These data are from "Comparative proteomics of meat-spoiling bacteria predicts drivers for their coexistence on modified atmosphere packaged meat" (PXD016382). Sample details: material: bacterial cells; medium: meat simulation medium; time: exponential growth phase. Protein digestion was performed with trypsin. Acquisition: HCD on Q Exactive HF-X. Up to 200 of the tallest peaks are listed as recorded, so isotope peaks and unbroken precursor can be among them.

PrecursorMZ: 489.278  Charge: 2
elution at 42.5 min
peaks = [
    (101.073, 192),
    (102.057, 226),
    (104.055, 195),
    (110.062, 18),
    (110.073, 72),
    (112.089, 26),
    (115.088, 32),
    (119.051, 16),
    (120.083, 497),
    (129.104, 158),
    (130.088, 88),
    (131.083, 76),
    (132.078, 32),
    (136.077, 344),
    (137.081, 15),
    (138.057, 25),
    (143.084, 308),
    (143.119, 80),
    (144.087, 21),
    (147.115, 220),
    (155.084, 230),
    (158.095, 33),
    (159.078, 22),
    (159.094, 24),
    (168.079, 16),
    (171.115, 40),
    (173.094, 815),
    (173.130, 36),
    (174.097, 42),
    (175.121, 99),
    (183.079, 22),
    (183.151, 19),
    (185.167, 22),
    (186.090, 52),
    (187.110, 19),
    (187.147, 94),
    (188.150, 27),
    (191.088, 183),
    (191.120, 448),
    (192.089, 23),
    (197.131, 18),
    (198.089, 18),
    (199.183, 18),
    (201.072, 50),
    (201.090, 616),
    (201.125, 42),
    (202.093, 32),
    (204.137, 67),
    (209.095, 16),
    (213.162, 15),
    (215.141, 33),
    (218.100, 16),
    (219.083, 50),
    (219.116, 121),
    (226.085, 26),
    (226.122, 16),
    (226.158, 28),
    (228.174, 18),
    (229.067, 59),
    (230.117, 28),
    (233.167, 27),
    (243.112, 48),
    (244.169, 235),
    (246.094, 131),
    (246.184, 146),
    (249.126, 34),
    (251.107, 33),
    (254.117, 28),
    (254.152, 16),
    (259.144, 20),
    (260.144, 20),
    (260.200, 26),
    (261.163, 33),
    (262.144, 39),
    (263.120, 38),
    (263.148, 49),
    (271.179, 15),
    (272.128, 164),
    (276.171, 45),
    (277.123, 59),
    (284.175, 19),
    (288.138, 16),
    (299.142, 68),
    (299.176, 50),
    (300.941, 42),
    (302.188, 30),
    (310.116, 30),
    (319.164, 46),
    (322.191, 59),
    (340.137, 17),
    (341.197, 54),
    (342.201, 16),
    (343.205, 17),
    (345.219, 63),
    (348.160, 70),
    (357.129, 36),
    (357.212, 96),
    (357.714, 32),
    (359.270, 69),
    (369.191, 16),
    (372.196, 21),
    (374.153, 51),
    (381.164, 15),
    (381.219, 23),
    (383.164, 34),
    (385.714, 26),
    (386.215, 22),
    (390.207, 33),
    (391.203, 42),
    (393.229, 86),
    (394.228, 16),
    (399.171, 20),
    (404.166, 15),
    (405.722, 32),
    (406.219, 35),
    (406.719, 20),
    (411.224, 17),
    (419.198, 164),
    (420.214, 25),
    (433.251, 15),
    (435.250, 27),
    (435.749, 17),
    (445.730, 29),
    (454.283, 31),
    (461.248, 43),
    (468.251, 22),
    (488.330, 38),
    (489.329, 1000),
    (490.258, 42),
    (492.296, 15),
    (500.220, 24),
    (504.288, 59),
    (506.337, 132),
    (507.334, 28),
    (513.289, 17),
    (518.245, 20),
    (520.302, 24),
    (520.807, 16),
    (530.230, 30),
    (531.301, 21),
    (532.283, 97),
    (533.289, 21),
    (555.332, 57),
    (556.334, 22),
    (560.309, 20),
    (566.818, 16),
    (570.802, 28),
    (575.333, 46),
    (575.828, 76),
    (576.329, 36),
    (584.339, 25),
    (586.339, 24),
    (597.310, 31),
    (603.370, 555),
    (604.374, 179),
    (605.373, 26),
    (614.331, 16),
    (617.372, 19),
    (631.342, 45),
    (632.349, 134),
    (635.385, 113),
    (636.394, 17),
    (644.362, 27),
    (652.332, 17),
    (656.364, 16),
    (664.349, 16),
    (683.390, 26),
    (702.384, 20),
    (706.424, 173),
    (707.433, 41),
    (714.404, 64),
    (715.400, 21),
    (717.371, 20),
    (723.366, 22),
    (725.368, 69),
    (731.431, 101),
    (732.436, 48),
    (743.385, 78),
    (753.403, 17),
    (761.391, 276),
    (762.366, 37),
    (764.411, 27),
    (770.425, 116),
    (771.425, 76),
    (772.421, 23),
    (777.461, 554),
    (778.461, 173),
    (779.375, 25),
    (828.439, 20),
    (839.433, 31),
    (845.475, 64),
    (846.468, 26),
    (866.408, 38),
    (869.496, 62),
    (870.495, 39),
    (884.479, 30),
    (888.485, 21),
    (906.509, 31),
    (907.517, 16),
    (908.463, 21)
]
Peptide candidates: {"AEAAEFIVK": "99%"}
Theoretical neutral mass: 976.5229 Da
Bonds covered: 8 of 8
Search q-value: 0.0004
Measured neutral mass: 976.541 Da
Interpreted peaks: 147.115 y1, 246.184 y2, 359.270 y3, 506.337 y4, 635.385 y5, 706.424 y6, 777.461 y7, 906.509 y8, 201.090 b2, 272.128 b3, 129.104 y1-H2O, 130.088 y1-NH3, 228.174 y2-H2O, 488.330 y4-H2O, 617.372 y5-H2O, 183.079 b2-H2O, 254.117 b3-H2O, 173.094 a2, 372.196 int EFI-H2O, 390.207 int EFI, 419.198 int AAEF, 461.248 int AEFI, 102.057 immonium E, 120.083 immonium F, 174.097 a2 isotope, 202.093 b2 isotope, 636.394 y5 isotope, 707.433 y6 isotope, 778.461 y7 isotope, 907.517 y8 isotope
Apparently also in the isolation window: AFETWTPK, charge 2, m/z 490.26; its peaks: 219.116 b2, 244.169 y2, 345.219 y3, 348.160 b3, 531.301 y4, 632.349 y5, 761.391 y6, 908.463 y7